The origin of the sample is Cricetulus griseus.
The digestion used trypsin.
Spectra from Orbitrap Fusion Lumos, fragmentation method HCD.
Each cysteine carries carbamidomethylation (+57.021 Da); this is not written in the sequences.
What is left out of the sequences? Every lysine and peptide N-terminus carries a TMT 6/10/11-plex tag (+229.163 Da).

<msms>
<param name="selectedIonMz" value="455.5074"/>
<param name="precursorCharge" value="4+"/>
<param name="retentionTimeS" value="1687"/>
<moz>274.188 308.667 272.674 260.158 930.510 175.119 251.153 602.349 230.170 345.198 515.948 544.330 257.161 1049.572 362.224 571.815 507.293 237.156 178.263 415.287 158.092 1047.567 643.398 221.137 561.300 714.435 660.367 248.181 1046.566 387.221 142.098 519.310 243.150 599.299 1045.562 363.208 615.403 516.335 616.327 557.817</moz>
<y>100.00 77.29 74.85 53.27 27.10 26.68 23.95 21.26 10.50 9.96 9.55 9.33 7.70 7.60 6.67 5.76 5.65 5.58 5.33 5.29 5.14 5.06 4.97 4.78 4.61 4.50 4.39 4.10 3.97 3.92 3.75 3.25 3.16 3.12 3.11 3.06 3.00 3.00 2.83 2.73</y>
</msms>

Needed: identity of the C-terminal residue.
That is arginine (R).

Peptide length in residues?
12 residues.

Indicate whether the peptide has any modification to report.
Yes. Modification entry: deamidation on N3.

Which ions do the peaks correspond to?
ion	m/z
y1-NH3	158.092
y1	175.119
tag ion	230.170
b2++	251.153
y2-NH3	257.161
y2	274.188
b3++	308.667
b1	345.198
b6+++	387.221
int. GK	415.287
b5-NH3++	507.293
b10+++	515.948
int. GKE	544.330
y5	561.300
b6-NH3++	571.815
b3-NH3	599.299
y9++	602.349
b3	616.327
int. GKEV	643.398
y6	660.367

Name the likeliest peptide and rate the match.
  DRN[+0.9840]GKEVATDVR	99%